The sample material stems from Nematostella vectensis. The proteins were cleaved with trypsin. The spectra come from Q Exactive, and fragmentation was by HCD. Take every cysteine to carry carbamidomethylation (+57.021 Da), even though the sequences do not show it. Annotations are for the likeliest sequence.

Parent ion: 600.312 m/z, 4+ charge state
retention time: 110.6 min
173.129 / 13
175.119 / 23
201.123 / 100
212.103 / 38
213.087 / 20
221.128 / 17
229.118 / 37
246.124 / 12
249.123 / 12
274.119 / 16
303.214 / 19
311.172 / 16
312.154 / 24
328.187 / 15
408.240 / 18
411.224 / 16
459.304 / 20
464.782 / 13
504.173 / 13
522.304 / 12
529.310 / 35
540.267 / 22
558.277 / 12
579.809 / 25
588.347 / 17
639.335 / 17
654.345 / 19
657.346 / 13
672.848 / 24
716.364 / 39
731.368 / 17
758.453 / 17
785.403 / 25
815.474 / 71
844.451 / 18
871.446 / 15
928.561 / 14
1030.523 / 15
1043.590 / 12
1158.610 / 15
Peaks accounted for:
* 175.119 = y(1)
* 303.214 = y(2)
* 459.304 = y(4)
* 588.347 = y(5)
* 758.453 = y(7)
* 815.474 = y(8)
* 408.240 = y(8)^2+
* 928.561 = y(9)
* 464.782 = y(9)^2+
* 1043.590 = y(10)
* 1158.610 = y(11)
* 579.809 = y(11)^2+
* 672.848 = y(12)^2+
* 716.364 = y(13)^2+
* 871.446 = y(16)^2+
* 558.277 = b(5)
* 657.346 = b(6)
* 213.087 = b(2)-18
* 312.154 = b(3)-18
* 411.224 = b(4)-18
* 540.267 = b(5)-18
* 639.335 = b(6)-18
* 173.129 = TV-28 internal
* 201.123 = TV internal
* 212.103 = PN internal
* 229.118 = VE internal
* 246.124 = SW-28 internal
* 274.119 = SW internal
* 311.172 = VPN internal
* 328.187 = VVE internal
* 504.173 = SWDD internal
Best match: ETVVEVPNVSWDDIGGLEGVKR (confidence 99%)
PTMs: none; Explained intensity: 81%; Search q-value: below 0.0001; Order not shown by the fragments: E1-E5, P7-V9, G16-L17, G19-V20